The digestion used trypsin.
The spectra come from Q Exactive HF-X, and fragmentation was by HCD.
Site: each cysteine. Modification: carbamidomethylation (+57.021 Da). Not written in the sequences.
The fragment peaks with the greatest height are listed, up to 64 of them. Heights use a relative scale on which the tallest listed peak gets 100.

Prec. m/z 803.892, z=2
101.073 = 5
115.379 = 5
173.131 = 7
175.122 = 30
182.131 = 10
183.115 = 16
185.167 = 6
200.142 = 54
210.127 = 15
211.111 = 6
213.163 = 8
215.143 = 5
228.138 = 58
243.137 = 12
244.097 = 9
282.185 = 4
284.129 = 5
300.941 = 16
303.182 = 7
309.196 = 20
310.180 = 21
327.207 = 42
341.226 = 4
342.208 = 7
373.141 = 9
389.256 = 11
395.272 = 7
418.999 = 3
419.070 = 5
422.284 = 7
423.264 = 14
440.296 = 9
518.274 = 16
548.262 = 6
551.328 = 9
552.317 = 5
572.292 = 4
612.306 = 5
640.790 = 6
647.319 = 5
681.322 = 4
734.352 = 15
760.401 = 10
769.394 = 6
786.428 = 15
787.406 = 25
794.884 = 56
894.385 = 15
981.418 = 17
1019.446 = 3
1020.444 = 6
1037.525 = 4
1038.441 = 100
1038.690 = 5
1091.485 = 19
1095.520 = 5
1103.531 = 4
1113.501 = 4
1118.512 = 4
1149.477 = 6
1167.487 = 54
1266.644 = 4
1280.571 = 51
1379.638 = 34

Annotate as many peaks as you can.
[(101.073, "a1"), (175.122, "y1"), (185.167, "internal VL-CO"), (200.142, "a2"), (210.127, "b2-H2O"), (211.111, "b2-NH3"), (213.163, "internal VL"), (215.143, "internal LE-CO"), (228.138, "b2"), (243.137, "internal LE"), (303.182, "y2"), (309.196, "b3-H2O"), (310.180, "b3-NH3"), (327.207, "b3"), (342.208, "internal VLE"), (422.284, "b4-H2O"), (423.264, "b4-NH3"), (440.296, "b4"), (518.274, "y4"), (551.328, "b5-H2O"), (640.790, "y11++"), (647.319, "y5"), (681.322, "y12-H2O++"), (734.352, "y6"), (794.884, "parent-H2O++"), (894.385, "y7"), (981.418, "y8"), (1038.441, "y9"), (1149.477, "y10-H2O"), (1167.487, "y10"), (1280.571, "y11"), (1379.638, "y12")]

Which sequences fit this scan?
QVVLEGSCSESQQR
Conf.: very strong